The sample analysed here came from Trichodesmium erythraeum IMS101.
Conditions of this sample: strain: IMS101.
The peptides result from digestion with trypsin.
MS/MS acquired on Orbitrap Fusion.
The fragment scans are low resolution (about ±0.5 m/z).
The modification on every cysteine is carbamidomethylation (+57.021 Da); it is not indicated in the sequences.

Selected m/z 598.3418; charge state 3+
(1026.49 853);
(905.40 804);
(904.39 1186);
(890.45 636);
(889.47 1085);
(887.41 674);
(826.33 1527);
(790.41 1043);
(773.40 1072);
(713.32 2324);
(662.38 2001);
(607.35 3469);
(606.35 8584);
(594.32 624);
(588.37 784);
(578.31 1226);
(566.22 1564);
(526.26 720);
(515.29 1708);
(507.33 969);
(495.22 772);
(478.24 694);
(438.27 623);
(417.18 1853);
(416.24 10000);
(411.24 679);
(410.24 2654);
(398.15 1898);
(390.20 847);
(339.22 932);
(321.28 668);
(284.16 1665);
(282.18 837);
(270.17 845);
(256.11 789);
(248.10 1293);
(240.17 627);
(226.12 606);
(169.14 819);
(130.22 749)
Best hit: KPIAPVPWNQFVPATK
Chance of being right: 0.99
Could also be: -
Mods: none
Theoretical neutral mass: 1792.0036 Da
Precursor mass error: -0.0 ppm
Bond coverage: 11 of 15
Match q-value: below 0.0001
Peak annotations: 226.12 b2+, 248.10 y2+, 321.28 b3-H2O+, 339.22 b3+, 398.15 y4-H2O+, 410.24 b4+, 411.24 b4+ isotope, 416.24 y4+, 417.18 y4+ isotope, 507.33 b5+, 515.29 y5+, 566.22 b10++, 588.37 b6-H2O+, 594.32 y10++, 606.35 b6+, 607.35 b6+ isotope, 662.38 y6+, 773.40 b14++ or y7-NH3+, 790.41 y7+, 887.41 y8-NH3+, 889.47 b8+, 890.45 b8+ isotope, 904.39 y8+, 905.40 y8+ isotope